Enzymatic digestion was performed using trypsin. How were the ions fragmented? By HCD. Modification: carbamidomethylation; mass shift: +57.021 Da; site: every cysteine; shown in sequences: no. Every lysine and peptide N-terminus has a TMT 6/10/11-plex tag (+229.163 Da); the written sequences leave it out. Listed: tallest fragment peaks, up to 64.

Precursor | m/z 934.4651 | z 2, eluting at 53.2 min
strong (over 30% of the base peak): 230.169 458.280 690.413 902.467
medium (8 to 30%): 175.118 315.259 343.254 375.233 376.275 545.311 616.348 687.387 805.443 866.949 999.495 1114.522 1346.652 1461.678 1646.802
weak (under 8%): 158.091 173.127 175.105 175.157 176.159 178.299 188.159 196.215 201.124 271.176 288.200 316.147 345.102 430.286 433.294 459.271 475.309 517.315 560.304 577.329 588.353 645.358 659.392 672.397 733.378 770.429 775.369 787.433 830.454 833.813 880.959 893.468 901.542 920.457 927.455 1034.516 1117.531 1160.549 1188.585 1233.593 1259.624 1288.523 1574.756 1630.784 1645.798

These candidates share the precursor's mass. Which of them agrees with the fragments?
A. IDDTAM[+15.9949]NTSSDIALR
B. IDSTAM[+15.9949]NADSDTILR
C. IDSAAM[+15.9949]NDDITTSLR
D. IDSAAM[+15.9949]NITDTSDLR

C

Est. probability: 0.99
Explained peaks: y1-NH3 at 158.091, SL-CO internal at 173.127, y1 at 175.118, SL internal at 201.124, whole tag at 230.169, y2-NH3 at 271.176, y2 at 288.200, a1 at 315.259, b1 at 343.254, NDD internal at 345.102, y3 at 375.233, a2 at 430.286, b2 at 458.280, a3 at 517.315, b3 at 545.311, y5-NH3 at 560.304, y5 at 577.329, a4 at 588.353, b4 at 616.348, a5 at 659.392, y6-H2O at 672.397, b5 at 687.387, y6 at 690.413, y7-H2O at 787.433, y7 at 805.443, parent-CH4SO++ at 902.467, y8 at 920.457, b8-CH4SO at 999.495, y9 at 1034.516, b9-CH4SO at 1114.522, y11-CH4SO at 1188.585, y12-CH4SO at 1259.624, y13-CH4SO at 1346.652, y14-CH4SO at 1461.678